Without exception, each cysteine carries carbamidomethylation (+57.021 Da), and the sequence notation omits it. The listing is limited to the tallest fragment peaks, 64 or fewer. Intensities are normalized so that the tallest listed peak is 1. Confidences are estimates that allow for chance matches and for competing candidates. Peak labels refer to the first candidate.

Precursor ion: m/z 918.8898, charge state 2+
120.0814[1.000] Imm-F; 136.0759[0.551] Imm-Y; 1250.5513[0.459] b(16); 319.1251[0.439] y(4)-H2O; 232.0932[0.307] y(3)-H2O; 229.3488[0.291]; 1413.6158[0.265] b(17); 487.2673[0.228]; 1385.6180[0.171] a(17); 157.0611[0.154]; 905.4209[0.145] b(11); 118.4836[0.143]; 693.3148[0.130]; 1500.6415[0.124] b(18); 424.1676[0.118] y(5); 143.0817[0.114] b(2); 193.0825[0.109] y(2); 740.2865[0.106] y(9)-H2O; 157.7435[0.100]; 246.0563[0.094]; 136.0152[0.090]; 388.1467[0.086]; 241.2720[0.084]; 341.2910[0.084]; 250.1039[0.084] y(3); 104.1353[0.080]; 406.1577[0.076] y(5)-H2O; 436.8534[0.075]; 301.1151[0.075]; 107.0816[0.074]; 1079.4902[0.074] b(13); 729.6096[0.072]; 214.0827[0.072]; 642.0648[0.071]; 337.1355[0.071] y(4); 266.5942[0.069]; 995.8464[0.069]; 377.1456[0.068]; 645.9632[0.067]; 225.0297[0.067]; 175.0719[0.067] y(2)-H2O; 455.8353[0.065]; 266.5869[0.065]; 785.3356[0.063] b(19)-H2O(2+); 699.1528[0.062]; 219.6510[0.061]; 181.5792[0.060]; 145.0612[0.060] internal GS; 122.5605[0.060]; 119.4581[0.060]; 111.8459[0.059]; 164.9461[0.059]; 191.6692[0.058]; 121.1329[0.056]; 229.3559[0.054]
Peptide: AAFGGSGGRGSSSGGGYSSGSS
Reliability: 0.90
Mods: none | Mass error: -1.1 ppm | Bonds covered: 8 of 21 | From protein: Keratin, type II cytoskeletal 2 epidermal (KRT2, P35908) | Taxon: Homo sapiens | Measured neutral mass: 1835.765 Da | Cleavage: one end was not made by the enzyme

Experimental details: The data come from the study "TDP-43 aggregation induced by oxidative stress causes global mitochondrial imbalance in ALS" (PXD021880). The origin of the sample is Mus musculus. Digest: trypsin. Spectrometer: Q Exactive HF. Where isotope peaks gave a fragment's charge, it was converted to its singly charged m/z.